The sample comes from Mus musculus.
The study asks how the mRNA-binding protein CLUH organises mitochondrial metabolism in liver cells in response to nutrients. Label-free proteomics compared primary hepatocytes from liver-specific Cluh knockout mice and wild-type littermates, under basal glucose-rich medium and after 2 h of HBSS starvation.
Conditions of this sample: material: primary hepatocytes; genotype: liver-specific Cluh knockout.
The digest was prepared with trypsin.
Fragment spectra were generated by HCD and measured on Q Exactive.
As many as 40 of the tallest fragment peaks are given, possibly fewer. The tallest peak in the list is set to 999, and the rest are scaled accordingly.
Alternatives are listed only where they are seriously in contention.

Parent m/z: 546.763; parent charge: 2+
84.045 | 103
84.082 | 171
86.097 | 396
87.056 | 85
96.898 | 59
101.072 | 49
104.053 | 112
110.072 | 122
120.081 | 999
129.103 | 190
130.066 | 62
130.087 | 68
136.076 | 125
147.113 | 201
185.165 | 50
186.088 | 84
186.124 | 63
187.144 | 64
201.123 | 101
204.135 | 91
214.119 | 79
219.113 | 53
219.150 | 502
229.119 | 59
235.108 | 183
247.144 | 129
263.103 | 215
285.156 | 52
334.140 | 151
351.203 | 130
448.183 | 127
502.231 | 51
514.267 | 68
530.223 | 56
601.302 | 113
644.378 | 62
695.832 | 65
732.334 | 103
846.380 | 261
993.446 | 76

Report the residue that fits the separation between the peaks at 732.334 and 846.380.
Between the peaks lies a gap of 114.046, matching asparagine (N), for which the residue mass is 114.043.

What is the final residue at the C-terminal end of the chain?
K, lysine.

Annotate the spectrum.
y1 at 147.113 | y2 at 204.135 | y3 at 351.203 | y4 at 514.267 | y5 at 601.302 | y6 at 732.334 | y7 at 846.380 | y8 at 993.446 | b2 at 247.144 | y1-H2O at 129.103 | y1-NH3 at 130.087 | y2-H2O at 186.124 | a2 at 219.150 | imm(K-NH3) at 84.082 | imm(N) at 87.056 | imm(M) at 104.053 | imm(F) at 120.081 | imm(Y) at 136.076

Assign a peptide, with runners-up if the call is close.
#1 VFNMSYFGK, probability 99%

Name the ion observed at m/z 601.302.
For m/z 601.302, the assignment is y5: the last 5 residues (SYFGK), charge 1+.